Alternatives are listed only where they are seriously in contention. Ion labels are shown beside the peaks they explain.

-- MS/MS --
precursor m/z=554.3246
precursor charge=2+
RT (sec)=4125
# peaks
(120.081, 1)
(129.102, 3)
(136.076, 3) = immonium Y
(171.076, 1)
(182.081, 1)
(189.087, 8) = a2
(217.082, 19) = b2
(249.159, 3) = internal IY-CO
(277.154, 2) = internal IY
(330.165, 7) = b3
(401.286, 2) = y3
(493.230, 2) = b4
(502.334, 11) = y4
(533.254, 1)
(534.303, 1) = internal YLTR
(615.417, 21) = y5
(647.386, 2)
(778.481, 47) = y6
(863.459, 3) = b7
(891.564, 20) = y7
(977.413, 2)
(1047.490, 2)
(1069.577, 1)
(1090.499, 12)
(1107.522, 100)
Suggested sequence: SEIYLTRLL
Confidence in the match: 99%
Alternatives: nothing close
Chemical formula: C51H86N12O15 | Matched intensity: 54% | Backbone bonds with an ion: 6 of 8 | Neutral mass: 1106.635 Da | Stretches of unproven order: S1-E2

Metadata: The sample analysed here came from Homo sapiens. Conditions of this sample: strain: C8166; material: T cell line cells; treatment: uninfected; extract: HLA class I-bound peptides (W6/32 immunoprecipitation). Protease treatment was omitted before the peptides were measured. Tandem mass spectra were obtained on Orbitrap Fusion Lumos.